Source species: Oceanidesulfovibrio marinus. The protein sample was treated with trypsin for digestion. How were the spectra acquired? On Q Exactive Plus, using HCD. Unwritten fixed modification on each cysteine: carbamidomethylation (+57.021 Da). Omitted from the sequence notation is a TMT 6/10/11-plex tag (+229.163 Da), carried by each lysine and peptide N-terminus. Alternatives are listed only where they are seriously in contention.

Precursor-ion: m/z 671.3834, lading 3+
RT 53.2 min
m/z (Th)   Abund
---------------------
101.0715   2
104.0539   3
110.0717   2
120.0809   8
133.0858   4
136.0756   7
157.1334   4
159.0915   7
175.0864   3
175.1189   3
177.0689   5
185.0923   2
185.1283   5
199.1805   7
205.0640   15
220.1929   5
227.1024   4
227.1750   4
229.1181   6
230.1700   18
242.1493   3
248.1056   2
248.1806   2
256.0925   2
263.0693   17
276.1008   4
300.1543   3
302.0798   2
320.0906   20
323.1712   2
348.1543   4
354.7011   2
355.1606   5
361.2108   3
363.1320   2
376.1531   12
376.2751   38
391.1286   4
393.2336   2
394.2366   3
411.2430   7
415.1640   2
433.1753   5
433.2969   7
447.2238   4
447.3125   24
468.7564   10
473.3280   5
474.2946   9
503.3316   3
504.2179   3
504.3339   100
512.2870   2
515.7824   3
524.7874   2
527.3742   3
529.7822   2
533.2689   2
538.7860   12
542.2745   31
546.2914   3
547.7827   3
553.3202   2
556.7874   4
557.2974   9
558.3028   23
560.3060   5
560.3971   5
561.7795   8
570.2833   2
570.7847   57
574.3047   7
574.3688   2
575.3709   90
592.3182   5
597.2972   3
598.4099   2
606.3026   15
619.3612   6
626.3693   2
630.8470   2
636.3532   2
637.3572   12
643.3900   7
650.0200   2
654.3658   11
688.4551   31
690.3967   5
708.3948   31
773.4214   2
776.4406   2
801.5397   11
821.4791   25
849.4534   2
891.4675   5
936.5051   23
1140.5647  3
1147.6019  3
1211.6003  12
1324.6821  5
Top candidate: MIYALDM(+15.99)GALIAGAK, 0.99
Chemical formula: C85[13C]8H156N18[15N]2O24S2; Theoretical neutral mass: 2011.1252 Da; Matched intensity: 60%; Backbone bonds with an ion: 13 of 14; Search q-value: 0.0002; Protein: Chaperone protein ClpB (clpB, A0ABX6NDD3); Position in protein: 241-255; Species: Oceanidesulfovibrio marinus; Residues the ladder does not order: M7-G8
Identified fragments: [(104.0539, "Imm-M"), (136.0756, "Imm-Y"), (157.1334, "internal AL-28"), (177.0689, "internal M(+15.99)G-28"), (185.1283, "internal AL"), (199.1805, "internal LI-28"), (205.0640, "internal M(+15.99)G"), (227.1750, "internal LI"), (229.1181, "internal LD"), (230.1700, "tag ion"), (242.1493, "internal GAL"), (263.0693, "internal DM(+15.99)"), (276.1008, "internal M(+15.99)GA"), (300.1543, "internal ALD"), (320.0906, "internal DM(+15.99)G"), (361.2108, "b1"), (376.1531, "internal LDM(+15.99)"), (376.2751, "y1"), (391.1286, "internal DM(+15.99)GA"), (433.1753, "internal LDM(+15.99)G"), (447.3125, "y2"), (474.2946, "b2"), (504.3339, "y3"), (575.3709, "y4"), (637.3572, "b3"), (688.4551, "y5"), (708.3948, "b4"), (801.5397, "y6"), (821.4791, "b5"), (936.5051, "b6"), (1140.5647, "b8"), (1147.6019, "b9-64"), (1211.6003, "b9"), (1324.6821, "b10")]